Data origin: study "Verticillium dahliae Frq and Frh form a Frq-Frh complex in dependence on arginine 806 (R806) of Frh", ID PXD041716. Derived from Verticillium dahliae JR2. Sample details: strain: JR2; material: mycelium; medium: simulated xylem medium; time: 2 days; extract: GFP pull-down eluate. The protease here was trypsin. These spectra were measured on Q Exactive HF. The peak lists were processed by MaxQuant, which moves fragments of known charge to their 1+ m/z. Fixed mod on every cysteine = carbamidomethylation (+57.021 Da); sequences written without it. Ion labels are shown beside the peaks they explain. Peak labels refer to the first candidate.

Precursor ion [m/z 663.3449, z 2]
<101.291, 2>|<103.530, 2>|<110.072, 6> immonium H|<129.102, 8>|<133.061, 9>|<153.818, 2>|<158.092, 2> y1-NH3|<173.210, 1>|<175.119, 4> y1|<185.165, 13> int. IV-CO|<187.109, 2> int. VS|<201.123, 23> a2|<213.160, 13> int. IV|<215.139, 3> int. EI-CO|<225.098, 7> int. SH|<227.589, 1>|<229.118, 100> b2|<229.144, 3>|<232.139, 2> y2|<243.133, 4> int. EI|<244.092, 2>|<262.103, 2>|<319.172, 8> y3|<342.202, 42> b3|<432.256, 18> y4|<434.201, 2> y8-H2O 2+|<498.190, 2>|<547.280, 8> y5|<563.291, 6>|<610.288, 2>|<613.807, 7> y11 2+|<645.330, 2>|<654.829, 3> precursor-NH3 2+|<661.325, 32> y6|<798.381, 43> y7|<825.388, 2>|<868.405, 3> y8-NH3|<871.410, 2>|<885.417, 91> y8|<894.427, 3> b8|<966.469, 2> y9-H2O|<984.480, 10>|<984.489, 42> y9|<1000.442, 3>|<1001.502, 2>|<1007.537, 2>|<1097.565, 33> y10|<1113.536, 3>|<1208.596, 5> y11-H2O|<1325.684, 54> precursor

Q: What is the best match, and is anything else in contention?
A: VEIVSHNDLSGR
Match confidence: 0.99

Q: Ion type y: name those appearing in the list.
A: y1, y2, y3, y4, y5, y6, y7, y8, y9, y10 and y11.

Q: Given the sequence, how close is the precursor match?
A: Since the calculated m/z is 663.3440, the error works out to +1.3 ppm.

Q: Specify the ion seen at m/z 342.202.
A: The peak at m/z 342.202 is b3: the first 3 residues (VEI), charge 1+.